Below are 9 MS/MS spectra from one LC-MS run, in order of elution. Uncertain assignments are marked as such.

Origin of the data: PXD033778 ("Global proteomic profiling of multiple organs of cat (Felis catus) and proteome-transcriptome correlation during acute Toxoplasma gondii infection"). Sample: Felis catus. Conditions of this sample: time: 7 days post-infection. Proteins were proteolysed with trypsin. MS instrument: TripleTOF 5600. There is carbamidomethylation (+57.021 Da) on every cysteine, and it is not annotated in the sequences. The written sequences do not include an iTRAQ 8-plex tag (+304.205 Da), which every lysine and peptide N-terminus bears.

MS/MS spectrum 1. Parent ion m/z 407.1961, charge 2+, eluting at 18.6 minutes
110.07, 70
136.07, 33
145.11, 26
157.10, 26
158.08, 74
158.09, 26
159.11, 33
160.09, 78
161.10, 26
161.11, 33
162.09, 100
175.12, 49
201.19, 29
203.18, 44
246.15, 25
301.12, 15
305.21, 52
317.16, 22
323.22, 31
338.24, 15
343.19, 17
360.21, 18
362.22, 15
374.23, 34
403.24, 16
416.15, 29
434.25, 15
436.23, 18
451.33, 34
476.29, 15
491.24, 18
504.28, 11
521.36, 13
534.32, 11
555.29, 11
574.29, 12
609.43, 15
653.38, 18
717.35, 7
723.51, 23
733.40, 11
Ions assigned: no ion series assigned
Best candidate: none found
Neutral mass: 812.378 Da

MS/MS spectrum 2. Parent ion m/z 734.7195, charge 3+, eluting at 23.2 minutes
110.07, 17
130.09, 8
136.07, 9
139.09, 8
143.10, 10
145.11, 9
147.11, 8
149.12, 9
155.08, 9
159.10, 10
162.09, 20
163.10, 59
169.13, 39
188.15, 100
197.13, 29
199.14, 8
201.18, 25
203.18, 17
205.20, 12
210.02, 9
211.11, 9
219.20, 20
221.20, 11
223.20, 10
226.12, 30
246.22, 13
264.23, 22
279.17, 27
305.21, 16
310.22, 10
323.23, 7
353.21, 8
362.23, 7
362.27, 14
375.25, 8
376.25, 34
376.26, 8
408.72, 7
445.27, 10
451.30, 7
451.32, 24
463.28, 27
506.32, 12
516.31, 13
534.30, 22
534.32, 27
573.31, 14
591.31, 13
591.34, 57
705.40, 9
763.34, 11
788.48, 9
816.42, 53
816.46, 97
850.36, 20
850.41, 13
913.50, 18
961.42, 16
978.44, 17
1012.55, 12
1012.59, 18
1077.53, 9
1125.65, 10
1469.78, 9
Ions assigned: no ion series assigned
Best candidate: none found
Neutral mass: 2201.137 Da

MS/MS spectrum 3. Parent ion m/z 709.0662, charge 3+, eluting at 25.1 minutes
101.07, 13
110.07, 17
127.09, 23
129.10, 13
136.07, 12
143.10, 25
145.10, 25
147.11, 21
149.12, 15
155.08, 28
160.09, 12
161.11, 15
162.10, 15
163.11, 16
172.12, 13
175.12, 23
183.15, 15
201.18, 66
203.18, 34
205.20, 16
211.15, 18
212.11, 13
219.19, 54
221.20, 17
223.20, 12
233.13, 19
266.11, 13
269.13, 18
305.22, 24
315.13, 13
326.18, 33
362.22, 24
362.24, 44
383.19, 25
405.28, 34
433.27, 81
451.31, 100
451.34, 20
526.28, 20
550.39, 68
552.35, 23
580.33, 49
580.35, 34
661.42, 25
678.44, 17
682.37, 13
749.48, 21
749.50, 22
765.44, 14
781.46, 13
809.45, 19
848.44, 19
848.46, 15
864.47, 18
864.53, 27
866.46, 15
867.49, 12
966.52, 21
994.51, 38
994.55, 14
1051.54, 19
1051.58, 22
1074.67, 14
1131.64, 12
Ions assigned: 451.31 -> y1, 550.39 -> y2, 678.44 -> y3, 749.48 -> y4, 864.53 -> y5, 362.24 -> b1, 433.27 -> b2, 809.45 -> b5, 866.46 -> b6, 994.51 -> b7, 1051.54 -> b8, 661.42 -> y3-17, 848.46 -> b6-18, 405.28 -> a2, 552.35 -> a3, 966.52 -> a7, 315.13 -> internal DAQ, 383.19 -> internal GPLD, 101.07 -> imm(Q)
Best candidate: GAFQTGQGPLDAQVK
Estimated confidence: 0.99
Modifications: only the fixed ones
Calculated mass: 2124.1789 Da
Backbone bonds with an ion: 11 of 14
Neutral mass: 2124.177 Da
Order not fixed by the main ion series: F3-T5, P9-L10

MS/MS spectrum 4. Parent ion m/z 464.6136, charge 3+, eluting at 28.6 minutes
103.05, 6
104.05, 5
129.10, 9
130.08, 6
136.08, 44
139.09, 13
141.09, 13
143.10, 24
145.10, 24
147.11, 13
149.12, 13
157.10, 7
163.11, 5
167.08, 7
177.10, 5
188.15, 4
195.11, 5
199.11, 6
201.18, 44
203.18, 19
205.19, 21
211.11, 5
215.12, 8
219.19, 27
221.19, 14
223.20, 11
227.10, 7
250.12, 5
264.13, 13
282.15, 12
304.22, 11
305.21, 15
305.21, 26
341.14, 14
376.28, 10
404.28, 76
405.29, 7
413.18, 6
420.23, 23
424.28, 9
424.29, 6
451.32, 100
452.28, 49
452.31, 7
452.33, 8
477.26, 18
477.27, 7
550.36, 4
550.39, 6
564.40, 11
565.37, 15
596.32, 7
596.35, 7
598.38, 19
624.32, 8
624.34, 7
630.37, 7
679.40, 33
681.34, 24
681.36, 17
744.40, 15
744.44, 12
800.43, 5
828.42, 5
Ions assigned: 451.32 -> y1, 564.40 -> y2, 420.23 -> b1, 477.26 -> b2, 624.34 -> b3, 681.34 -> b4, 828.42 -> b5, 596.32 -> a3, 305.21 -> cleaved tag
Best candidate: DGFGFIK
Estimated confidence: 0.75
Neutral mass: 1390.819 Da

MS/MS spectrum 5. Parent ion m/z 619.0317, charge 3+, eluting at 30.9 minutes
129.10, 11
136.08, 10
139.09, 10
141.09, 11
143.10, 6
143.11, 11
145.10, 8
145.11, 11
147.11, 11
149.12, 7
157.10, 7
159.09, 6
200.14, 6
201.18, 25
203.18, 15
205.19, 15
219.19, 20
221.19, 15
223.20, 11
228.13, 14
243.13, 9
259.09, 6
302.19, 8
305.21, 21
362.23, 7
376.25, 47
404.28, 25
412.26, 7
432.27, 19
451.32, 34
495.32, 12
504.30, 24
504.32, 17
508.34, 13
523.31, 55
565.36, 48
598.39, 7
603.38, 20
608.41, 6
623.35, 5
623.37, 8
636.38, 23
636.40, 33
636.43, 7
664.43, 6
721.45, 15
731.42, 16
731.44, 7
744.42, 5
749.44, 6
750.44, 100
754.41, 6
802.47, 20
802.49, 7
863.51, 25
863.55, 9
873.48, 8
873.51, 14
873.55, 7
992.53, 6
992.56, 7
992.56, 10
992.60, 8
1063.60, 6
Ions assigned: 451.32 -> y1, 508.34 -> y2, 565.36 -> y3, 664.43 -> y4, 721.45 -> y5, 432.27 -> y7(2+), 992.56 -> y8, 376.25 -> b1, 523.31 -> b2, 636.40 -> b3, 750.44 -> b4, 863.51 -> b5, 992.56 -> b6, 1063.60 -> b7, 731.42 -> y12-18(2+), 495.32 -> a2, 608.41 -> a3, 129.10 -> internal GV-28, 157.10 -> internal GV, 200.14 -> internal IN-28, 228.13 -> internal IN, 243.13 -> internal LE, 305.21 -> cleaved tag
Best candidate: AFINLEAAGVGGK
Estimated confidence: 0.99
Modifications: only the fixed ones
Calculated mass: 1854.0825 Da
Backbone bonds with an ion: 12 of 12
Neutral mass: 1854.073 Da
Order not fixed by the main ion series: none

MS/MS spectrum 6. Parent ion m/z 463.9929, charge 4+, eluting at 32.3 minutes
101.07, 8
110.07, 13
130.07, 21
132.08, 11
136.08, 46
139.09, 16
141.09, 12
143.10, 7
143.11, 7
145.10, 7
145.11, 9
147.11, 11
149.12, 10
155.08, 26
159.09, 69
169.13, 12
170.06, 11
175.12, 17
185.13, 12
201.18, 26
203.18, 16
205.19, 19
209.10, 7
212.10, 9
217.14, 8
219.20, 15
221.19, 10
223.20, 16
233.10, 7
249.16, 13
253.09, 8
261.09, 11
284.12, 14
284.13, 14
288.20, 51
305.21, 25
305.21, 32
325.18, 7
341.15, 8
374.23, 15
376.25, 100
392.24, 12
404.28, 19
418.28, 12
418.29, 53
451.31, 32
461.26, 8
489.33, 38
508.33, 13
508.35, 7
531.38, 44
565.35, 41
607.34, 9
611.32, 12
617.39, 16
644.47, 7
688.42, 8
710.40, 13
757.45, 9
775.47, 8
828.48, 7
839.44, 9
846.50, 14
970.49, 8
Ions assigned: 175.12 -> y1, 288.20 -> y2, 611.32 -> y5, 710.40 -> y6, 839.44 -> y7, 970.49 -> y8, 607.34 -> b3, 461.26 -> b2-18, 101.07 -> imm(Q), 110.07 -> imm(H), 136.08 -> imm(Y)
Best candidate: SSQYLMEVAHDLR
Estimated confidence: 0.99
Modifications: only the fixed ones
Calculated mass: 1851.9456 Da
Backbone bonds with an ion: 7 of 12
Neutral mass: 1851.942 Da
Order not fixed by the main ion series: S1-Q3, Y4-L5, A9-D11

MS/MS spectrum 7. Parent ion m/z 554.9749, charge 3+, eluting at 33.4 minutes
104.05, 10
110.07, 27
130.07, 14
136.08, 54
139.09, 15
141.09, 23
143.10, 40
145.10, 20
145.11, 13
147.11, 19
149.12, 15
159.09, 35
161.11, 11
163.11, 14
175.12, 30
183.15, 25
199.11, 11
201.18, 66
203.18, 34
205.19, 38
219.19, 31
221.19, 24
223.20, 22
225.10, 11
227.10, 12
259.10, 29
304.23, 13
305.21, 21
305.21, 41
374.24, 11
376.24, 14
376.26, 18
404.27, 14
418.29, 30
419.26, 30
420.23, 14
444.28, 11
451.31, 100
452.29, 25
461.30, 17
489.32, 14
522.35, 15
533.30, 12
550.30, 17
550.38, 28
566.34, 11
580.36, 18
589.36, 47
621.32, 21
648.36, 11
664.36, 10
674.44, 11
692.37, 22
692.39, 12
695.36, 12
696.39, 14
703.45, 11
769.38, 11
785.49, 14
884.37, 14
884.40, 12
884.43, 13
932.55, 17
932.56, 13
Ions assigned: 451.31 -> y1, 580.36 -> y2, 419.26 -> b1, 550.30 -> b2, 692.37 -> b4, 104.05 -> imm(M), 305.21 -> cleaved tag
Best candidate: NMAAMLFEK
Estimated confidence: 0.90
Modifications: only the fixed ones
Calculated mass: 1661.9094 Da
Backbone bonds with an ion: 5 of 8
Neutral mass: 1661.903 Da
Order not fixed by the main ion series: M5-F7

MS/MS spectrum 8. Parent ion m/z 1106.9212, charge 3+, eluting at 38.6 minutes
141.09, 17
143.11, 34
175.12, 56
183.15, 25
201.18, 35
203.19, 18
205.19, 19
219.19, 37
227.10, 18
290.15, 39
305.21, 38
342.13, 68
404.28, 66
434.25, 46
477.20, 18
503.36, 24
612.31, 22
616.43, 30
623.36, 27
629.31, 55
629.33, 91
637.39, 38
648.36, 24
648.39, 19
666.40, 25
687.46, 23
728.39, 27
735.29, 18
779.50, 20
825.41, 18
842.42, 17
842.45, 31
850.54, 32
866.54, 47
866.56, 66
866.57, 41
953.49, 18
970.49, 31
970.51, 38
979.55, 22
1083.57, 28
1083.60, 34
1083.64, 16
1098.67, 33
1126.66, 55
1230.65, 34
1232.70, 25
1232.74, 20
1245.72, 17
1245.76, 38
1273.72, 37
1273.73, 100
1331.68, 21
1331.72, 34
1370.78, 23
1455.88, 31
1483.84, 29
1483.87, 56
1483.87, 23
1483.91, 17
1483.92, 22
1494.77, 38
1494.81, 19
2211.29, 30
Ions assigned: 175.12 -> y1, 290.15 -> y2, 629.33 -> y5, 728.39 -> y6, 842.45 -> y7, 970.49 -> y8, 1083.57 -> y9, 1230.65 -> y10, 1331.68 -> y11, 1494.77 -> y12, 434.25 -> b1, 866.56 -> b2, 1126.66 -> b4, 1273.73 -> b5, 1370.78 -> b6, 1483.87 -> b7, 825.41 -> y7-17, 953.49 -> y8-17, 1098.67 -> a4, 1455.88 -> a7, 342.13 -> internal PED, 305.21 -> cleaved tag
Best candidate: EKPYFPIPEDYTFIQNVPLEDR
Estimated confidence: 0.99
Modifications: only the fixed ones
Calculated mass: 3317.7434 Da
Backbone bonds with an ion: 16 of 21
Neutral mass: 3317.742 Da
Order not fixed by the main ion series: P3-Y4, P8-D10, P18-E20

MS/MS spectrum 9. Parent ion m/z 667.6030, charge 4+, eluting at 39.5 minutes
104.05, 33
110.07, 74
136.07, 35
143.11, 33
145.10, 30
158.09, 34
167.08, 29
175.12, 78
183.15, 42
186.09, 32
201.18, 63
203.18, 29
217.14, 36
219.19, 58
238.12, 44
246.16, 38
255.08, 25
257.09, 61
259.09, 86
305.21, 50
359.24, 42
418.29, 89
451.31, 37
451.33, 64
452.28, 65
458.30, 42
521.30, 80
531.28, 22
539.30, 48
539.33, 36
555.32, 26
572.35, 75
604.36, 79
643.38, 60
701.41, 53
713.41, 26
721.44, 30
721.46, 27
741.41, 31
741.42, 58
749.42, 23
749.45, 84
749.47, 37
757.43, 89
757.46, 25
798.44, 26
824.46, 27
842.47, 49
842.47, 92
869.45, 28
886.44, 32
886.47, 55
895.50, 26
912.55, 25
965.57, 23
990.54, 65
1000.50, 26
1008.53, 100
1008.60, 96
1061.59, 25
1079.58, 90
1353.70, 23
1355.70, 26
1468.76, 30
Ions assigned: no ion series assigned
Best candidate: no reliable match
Neutral mass: 2666.383 Da